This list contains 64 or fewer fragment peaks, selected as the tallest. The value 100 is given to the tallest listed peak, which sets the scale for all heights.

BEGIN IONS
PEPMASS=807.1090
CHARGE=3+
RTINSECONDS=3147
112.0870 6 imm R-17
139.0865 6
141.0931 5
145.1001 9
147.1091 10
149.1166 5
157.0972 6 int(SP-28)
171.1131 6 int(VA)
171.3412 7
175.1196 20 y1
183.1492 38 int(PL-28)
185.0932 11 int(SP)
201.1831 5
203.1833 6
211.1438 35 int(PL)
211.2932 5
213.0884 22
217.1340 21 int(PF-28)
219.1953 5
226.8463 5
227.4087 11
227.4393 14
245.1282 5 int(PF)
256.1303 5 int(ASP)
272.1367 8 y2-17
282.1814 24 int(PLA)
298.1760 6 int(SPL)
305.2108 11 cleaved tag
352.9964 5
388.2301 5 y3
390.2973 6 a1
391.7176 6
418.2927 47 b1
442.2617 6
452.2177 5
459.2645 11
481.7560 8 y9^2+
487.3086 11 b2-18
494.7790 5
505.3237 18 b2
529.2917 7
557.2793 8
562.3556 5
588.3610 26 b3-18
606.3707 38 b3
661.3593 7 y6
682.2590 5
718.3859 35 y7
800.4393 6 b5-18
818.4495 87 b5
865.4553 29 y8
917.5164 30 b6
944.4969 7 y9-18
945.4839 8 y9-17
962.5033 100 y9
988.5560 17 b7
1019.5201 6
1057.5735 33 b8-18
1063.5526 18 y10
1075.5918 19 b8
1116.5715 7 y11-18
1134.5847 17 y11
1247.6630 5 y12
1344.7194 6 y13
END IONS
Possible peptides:
1) (itraq8)-LSTPDVASPLATPFGSSVVNR: confident
Modified residues: an iTRAQ 8-plex tag on the N-terminus | Elemental formula: C100[13C]7H175N28[15N]O34 | Error: -0.4 ppm | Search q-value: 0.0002 | Order not shown by the fragments: P4-D5, S16-V18, V19-N20

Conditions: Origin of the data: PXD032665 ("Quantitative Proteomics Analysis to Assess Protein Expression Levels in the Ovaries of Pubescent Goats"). The sample was sourced from Capra hircus. Sample conditions: strain: Anhui white goat; material: ovary; itraq mix: prepubertal and pubertal ovaries. The digesting enzyme was trypsin. The peptides were measured on Q Exactive HF.